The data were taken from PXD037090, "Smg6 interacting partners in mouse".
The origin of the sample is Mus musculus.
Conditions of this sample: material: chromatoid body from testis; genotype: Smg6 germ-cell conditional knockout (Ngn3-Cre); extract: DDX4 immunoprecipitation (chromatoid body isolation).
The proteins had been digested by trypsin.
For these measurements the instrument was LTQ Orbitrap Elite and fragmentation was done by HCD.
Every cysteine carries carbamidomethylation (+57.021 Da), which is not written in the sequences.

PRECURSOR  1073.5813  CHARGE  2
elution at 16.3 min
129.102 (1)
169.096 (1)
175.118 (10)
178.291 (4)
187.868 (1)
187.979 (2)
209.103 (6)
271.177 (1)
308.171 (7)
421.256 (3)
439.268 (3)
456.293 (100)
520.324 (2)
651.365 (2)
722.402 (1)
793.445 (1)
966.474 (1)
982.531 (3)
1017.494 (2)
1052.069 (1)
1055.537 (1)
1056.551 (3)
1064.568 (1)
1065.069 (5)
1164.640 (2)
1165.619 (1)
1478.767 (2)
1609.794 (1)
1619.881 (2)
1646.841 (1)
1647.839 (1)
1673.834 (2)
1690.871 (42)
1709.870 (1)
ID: AHVIVMAATNRPNSIDPALR (firm)
Formula: C92H156N30O27S
Theoretical neutral mass: 2145.1477 Da
Precursor mass error: +0.2 ppm
Share of listed intensity explained: 89%
Bond coverage: 10 of 19
Species: Mus musculus
Measured neutral mass: 2145.148 Da
Residues the ladder does not order: A1-H2, T9-R11, P12-D16, P17-L19
Fragment assignments: {"y1": 175.12, "y4": 456.29, "y9": 982.53, "b2": 209.10, "b3": 308.17, "b4": 421.26, "b5": 520.32, "b6": 651.37, "b7": 722.40, "b8": 793.45, "b11": 1164.64, "b16": 1690.87, "y2-NH3": 271.18, "y4-NH3": 439.27, "y14-NH3": 1478.77, "b16-NH3": 1673.83, "precursor-H2O^2": 1064.57, "precursor-NH3^2": 1065.07, "int. PA": 169.10}